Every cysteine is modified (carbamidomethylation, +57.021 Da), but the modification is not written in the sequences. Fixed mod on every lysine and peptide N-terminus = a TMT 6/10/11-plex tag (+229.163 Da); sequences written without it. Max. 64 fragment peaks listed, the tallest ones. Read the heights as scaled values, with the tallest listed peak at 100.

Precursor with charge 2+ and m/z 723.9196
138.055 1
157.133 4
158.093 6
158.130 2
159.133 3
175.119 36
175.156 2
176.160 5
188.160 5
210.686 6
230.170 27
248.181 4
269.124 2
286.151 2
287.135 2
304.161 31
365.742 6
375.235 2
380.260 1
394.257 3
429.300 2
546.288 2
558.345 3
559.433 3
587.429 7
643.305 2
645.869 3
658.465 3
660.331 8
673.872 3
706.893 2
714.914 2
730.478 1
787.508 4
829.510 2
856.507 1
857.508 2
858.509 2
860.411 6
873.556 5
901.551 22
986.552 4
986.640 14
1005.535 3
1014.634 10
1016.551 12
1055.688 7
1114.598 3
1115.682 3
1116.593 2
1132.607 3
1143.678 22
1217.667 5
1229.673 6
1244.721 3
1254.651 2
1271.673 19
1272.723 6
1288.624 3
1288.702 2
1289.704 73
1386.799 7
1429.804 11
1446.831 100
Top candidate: KAENIEER
Match confidence: 99%
Precursor mass error: +0.2 ppm | Matched intensity: 59% | Backbone bonds with an ion: 7 of 7 | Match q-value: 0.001 | Residues the ladder does not order: none
Marked peaks: 1446.831 is precursor; 175.119 is y1; 304.161 is y2; 230.170 is intact tag; 1143.678 is b6; 901.551 is b4; 986.640 is a5; 1014.634 is b5; 660.331 is y5; 587.429 is b1; 1272.723 is b7; 860.411 is y7; 158.093 is y1-NH3; 873.556 is a4; 787.508 is b3; 559.433 is a1; 1115.682 is a6; 658.465 is b2; 1244.721 is a7; 287.135 is y2-NH3; 643.305 is y5-NH3; 714.914 is precursor-H2O^2; 546.288 is y4; 286.151 is y2-H2O

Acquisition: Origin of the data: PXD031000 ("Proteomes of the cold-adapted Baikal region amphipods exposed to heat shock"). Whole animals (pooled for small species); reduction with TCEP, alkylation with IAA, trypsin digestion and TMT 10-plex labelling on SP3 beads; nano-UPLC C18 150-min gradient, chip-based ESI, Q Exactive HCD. Sample conditions: organism: Eulimnogammarus verrucosus; material: whole body; mixed conditions: heat shock (24.6 °C, 24 h), control 6 °C before and after exposition, pooled reference. Cleaved with trypsin. Spectra from Q Exactive. Note that fragments of known charge are reported as if singly charged.